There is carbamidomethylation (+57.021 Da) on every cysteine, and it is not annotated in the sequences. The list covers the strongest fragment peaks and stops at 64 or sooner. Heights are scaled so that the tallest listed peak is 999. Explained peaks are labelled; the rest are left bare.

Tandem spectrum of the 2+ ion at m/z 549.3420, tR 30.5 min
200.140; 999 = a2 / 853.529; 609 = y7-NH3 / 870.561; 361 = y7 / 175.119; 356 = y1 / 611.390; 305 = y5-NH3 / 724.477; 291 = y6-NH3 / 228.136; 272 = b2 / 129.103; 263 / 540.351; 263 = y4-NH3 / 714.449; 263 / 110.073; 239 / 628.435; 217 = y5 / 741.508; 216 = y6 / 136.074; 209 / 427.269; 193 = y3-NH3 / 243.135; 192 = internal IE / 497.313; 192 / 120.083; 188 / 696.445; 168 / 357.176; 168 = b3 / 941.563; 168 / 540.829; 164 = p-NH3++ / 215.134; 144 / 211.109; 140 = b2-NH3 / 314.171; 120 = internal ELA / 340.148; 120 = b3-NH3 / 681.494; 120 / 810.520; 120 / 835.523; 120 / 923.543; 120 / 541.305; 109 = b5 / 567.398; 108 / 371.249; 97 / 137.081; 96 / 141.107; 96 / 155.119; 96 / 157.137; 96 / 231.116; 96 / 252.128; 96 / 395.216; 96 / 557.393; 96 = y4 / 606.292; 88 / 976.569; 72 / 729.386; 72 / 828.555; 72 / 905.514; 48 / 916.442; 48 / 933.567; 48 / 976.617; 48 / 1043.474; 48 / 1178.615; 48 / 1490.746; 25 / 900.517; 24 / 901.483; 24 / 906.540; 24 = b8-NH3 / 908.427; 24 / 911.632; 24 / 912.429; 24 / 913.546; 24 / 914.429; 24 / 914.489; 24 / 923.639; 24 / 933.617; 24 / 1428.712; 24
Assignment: NIELAIIRR
Confidence: 98%
Modified residues: none | Elemental formula: C48H88N16O13 | Precursor error: -2.0 ppm | Bond coverage: 5 of 8 | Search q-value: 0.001 | Organism: Oryctolagus cuniculus | Observed mass: 1096.669 Da | Order not shown by the fragments: N1-I2, I6-R8

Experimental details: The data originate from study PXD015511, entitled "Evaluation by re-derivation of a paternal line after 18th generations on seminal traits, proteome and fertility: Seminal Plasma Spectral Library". Source organism: Oryctolagus cuniculus. Experimental condition: strain: paternal line R; material: seminal plasma; extract: 1D SDS-PAGE gel slices, in-gel trypsin digest. Digestion protease: trypsin. The instrument was TripleTOF 5600.